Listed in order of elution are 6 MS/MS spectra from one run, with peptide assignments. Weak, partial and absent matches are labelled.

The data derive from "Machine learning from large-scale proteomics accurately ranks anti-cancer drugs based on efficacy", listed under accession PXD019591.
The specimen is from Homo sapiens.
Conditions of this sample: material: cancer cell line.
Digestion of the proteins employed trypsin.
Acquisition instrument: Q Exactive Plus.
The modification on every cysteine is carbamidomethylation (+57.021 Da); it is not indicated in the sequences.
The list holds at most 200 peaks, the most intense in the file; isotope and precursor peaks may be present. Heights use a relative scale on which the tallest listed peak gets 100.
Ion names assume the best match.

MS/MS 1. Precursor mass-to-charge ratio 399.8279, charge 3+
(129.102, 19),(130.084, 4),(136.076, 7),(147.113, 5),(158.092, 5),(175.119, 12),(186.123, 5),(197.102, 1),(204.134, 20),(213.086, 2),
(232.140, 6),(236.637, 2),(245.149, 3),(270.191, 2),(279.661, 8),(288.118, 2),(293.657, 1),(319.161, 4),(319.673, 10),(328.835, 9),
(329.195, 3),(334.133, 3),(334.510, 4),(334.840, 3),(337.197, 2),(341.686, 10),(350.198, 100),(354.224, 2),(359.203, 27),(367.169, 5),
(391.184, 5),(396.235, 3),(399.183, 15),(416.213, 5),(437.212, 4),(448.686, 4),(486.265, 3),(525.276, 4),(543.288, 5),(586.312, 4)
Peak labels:
129.102: y1-H2O
130.084: y1-NH3
136.076: Y immonium
147.113: y1
186.123: y2-H2O
204.134: y2
319.161: y3
354.224: b3-H3PO4
367.169: prec-H3PO4^3
416.213: y4
448.686: b7-H3PO4^2
Peptide candidates:
#1 KRS[Phospho]YS[Phospho]PDGK (55%)
#2 KRSY[Phospho]S[Phospho]PDGK (35%)
#3 KRS[Phospho]Y[Phospho]SPDGK (10%)
Positional isomers that this scan does not fully resolve.
Protein's organism: Homo sapiens | Observed mass: 1196.462 Da

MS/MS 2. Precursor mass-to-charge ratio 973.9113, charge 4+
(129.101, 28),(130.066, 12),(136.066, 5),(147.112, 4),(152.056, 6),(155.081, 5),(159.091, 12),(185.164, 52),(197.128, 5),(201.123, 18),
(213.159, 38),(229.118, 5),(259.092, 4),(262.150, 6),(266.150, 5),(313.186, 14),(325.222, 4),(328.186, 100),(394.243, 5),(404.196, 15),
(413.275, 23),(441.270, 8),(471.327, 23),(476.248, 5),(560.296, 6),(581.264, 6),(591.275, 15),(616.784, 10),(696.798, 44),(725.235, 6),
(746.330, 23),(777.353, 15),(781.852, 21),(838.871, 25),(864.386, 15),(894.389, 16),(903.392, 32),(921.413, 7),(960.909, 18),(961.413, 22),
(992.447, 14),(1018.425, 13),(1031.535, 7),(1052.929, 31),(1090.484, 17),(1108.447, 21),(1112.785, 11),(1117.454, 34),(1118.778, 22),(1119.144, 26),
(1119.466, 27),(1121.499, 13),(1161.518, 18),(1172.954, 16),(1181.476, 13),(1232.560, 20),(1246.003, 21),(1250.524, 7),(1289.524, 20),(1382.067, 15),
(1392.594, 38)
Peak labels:
129.101: y1-H2O
147.112: y1
159.091: W immonium
185.164: a2
201.123: int(LD-CO)
213.159: b2
229.118: int(LD)
259.092: int(EE)
313.186: int(PSK)
328.186: b3
404.196: y3
413.275: a4
441.270: b4
476.248: int(PSKY)
560.296: y4
581.264: y9^2
591.275: int(PSKYD)
616.784: y10^2
696.798: y11^2
746.330: y12^2
777.353: int(PSKYDW)
781.852: y13^2
838.871: y14^2
894.389: y15-H2O^2
903.392: y15^2
960.909: y16^2
961.413: y16^2+i
1018.425: y17^2
1031.535: b9
1052.929: y18-H3PO4^2
1090.484: y8
1117.454: y19-H3PO4^2
1161.518: y9
1232.560: y10
1246.003: y22-H3PO4^2
1289.524: y23-H3PO4^2
1392.594: y11
Peptide candidates:
#1 VLDIPSKYDWSGAEES[Phospho]DDENAVCAAQNCQRPCK (99%)
Precursor error: -0.4 ppm | Matched intensity: 74% | Protein's organism: Homo sapiens | Observed mass: 3891.616 Da

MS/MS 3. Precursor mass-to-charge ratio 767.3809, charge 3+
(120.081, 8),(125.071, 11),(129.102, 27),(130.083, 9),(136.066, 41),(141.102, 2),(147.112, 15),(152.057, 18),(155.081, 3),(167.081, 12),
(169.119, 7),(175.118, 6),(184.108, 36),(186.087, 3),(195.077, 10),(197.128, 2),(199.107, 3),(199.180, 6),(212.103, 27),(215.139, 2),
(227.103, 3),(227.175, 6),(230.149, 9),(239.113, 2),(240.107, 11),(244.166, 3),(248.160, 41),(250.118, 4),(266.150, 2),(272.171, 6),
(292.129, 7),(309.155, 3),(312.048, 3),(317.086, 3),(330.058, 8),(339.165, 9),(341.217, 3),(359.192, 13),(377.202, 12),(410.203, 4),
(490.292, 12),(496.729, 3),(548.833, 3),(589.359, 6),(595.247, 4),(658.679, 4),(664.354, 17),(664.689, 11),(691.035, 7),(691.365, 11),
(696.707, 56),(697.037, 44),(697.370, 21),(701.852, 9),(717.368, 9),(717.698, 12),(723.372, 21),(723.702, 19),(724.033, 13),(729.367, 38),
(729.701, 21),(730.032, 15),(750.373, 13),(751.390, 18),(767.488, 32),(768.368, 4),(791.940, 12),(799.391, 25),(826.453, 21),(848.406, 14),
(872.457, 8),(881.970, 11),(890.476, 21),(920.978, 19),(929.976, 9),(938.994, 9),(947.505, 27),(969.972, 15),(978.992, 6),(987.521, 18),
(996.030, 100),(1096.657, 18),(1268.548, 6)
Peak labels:
129.102: y1-H2O
147.112: y1
184.108: a2
195.077: b2-NH3
199.180: int(LL-CO)
212.103: b2
227.175: int(LL)
230.149: y2-H2O
248.160: y2
292.129: b3-NH3
309.155: b3
359.192: y3-H2O
377.202: y3
490.292: y4
548.833: y10^2
589.359: y5
729.367: y19^3
729.701: y19^3+i
730.032: y19^3+2i
791.940: y14^2
826.453: y15-H3PO4^2
890.476: y16-H3PO4^2
947.505: y17-H3PO4^2
996.030: y18-H3PO4^2
1096.657: y10
Peptide candidates:
#1 NPPNQS[Phospho]SNERPPSLLVIETK (95%)
#2 NPPNQSS[Phospho]NERPPSLLVIETK (5%)
Positional isomers that this scan does not fully resolve.
Precursor error: -0.0 ppm | Matched intensity: 44% | Protein's organism: Homo sapiens | Observed mass: 2299.121 Da

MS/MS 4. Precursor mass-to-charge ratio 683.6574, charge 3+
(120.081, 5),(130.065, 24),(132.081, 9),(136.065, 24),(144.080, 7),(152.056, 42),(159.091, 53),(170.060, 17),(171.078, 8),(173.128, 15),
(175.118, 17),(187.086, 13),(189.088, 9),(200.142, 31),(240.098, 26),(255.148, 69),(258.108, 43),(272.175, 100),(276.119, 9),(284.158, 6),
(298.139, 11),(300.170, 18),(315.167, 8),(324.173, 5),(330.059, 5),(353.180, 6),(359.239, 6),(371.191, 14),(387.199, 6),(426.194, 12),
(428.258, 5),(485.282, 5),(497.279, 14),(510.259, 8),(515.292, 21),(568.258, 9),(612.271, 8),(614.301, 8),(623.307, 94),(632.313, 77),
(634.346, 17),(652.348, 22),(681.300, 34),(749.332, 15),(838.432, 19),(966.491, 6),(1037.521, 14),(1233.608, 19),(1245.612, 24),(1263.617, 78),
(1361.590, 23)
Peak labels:
159.091: W immonium
175.118: y1
258.108: int(STS-H2O)
272.175: a2
276.119: int(STS)
298.139: int(PEA)
300.170: b2
359.239: y3
387.199: b3
426.194: int(PEAQ)
428.258: y4-H3PO4
515.292: y5-H3PO4
568.258: y9^2
612.271: int(PEAQW)
632.313: y11-H3PO4^2
652.348: y6-H3PO4
681.300: y11^2
749.332: int(PEAQWH)
838.432: y7-H3PO4
966.491: y8-H3PO4
1037.521: y9-H3PO4
1263.617: y11-H3PO4
1361.590: y11
Peptide candidates:
#1 WLSTSIPEAQWHSS[Phospho]LAR (85%)
#2 WLSTSIPEAQWHS[Phospho]SLAR (15%)
Positional isomers that this scan does not fully resolve.
Precursor error: -0.6 ppm | Matched intensity: 53% | Protein's organism: Homo sapiens | Observed mass: 2047.950 Da

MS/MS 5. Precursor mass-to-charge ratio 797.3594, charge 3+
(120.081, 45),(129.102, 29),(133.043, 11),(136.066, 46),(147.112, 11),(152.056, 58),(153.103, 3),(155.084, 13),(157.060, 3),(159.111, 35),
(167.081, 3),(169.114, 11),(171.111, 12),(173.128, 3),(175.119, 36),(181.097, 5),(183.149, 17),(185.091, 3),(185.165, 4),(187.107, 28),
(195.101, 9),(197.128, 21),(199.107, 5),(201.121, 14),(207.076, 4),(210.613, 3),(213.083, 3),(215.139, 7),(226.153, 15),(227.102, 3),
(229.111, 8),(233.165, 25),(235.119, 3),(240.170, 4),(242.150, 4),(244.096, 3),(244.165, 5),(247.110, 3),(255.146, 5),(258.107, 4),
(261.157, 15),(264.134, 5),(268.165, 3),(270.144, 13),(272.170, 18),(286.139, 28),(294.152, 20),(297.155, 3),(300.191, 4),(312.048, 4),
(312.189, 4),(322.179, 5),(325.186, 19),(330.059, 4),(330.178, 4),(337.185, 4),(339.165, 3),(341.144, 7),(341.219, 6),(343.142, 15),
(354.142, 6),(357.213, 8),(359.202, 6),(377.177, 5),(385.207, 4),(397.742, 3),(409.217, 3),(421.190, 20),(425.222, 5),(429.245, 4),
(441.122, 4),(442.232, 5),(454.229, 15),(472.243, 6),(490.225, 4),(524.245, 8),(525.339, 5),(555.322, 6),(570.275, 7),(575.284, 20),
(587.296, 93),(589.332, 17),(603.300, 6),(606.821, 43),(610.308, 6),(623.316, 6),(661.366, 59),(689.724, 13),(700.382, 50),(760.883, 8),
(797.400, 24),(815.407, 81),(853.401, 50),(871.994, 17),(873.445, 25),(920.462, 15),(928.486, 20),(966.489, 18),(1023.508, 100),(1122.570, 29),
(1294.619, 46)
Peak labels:
120.081: F immonium
133.043: C(cam) immonium
175.119: y1
233.165: a2
255.146: y2-NH3
261.157: b2
272.170: y2
294.152: y5^2
359.202: y3
421.190: b3
570.275: y5-NH3
587.296: y5
603.300: b5-H2O
700.382: y6
815.407: y7
920.462: b8
928.486: y8
Peptide candidates:
#1 FICVTPTTCS[Phospho]NTIDLPMSPR (50%)
#2 FICVT[Phospho]PTTCSNTIDLPMSPR (20%)
#3 FICVTPTTCSNT[Phospho]IDLPMSPR (15%)
#4 FICVTPTT[Phospho]CSNTIDLPMSPR (5%)
Positional isomers that this scan does not fully resolve.
Protein's organism: Homo sapiens | Observed mass: 2389.056 Da

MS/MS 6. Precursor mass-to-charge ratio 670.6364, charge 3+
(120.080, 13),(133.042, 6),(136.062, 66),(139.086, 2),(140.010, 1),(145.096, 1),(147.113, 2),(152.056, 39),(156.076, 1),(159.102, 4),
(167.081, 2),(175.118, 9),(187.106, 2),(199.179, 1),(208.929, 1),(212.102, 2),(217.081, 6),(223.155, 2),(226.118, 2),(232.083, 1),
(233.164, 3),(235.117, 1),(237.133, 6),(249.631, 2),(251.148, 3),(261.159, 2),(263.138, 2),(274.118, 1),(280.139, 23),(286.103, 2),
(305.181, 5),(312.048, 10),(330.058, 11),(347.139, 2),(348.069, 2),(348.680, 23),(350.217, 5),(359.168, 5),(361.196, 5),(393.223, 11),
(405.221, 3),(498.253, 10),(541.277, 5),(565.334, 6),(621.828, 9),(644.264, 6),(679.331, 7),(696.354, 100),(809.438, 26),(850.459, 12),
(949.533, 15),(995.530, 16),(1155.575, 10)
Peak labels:
120.080: F immonium
133.042: C(cam) immonium
175.118: y1
187.106: int(SV)
212.102: int(PN)
217.081: b2
233.164: int(FL-CO)
249.631: y3^2
261.159: int(FL)
286.103: b3-H3PO4
347.139: int(CSV)
348.680: y5^2
359.168: int(PNF)
361.196: y2
405.221: y6^2
498.253: y3
644.264: b6-H3PO4
679.331: y5-NH3
696.354: y5
809.438: y6
995.530: y8
1155.575: y9
Peptide candidates:
#1 TDS[Phospho]PNFLCSVLPTHWR (98%)
Precursor error: +0.4 ppm | Matched intensity: 51% | Protein's organism: Homo sapiens | Observed mass: 2008.887 Da